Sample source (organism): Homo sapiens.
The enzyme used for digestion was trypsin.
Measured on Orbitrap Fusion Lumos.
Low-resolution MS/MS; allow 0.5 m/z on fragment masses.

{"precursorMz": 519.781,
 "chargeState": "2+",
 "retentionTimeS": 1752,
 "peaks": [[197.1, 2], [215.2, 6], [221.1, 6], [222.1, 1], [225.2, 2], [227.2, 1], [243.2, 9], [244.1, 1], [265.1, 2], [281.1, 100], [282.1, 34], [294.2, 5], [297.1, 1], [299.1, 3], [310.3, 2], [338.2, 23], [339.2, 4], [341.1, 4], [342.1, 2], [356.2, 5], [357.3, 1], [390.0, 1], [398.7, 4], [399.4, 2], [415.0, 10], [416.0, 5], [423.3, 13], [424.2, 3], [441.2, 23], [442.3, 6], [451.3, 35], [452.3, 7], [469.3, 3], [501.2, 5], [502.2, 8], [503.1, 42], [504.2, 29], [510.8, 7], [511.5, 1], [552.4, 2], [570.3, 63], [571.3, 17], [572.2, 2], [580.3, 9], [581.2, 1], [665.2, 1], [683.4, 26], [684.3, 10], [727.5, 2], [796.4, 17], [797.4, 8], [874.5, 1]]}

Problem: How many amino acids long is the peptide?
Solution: 8 residues in total.

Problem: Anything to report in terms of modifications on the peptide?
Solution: Yes, it has oxidation on M6.

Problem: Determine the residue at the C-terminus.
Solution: That is lysine (K).

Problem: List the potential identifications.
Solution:
1) EILLEM(ox)FK [very strong, 99%]

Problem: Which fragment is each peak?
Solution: 215.2 (a2) | 225.2 (b2-H2O) | 243.2 (b2) | 294.2 (y2) | 338.2 (b3-H2O) | 356.2 (b3) | 357.3 (b3 M+1) | 398.7 (y6(2+)) | 423.3 (y3-H2O) | 441.2 (y3) | 442.3 (y3 M+1) | 451.3 (b4-H2O) | 452.3 (b4-H2O M+1) | 469.3 (b4) | 510.8 (precursor-H2O(2+)) | 552.4 (y4-H2O) | 570.3 (y4) | 571.3 (y4 M+1) | 580.3 (b5-H2O) | 581.2 (b5-H2O M+1) | 683.4 (y5) | 684.3 (y5 M+1) | 727.5 (b6-H2O) | 796.4 (y6) | 797.4 (y6 M+1)

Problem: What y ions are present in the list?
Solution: y2, y3, y4, y5 and y6.

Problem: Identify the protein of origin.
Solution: Threonine--tRNA ligase 2, cytoplasmic (TARS3, A2RTX5), residues 303 to 310.

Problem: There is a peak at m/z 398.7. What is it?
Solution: At m/z 398.7: y6(2+), corresponding to the last 6 residues (LLEMFK), charge 2+.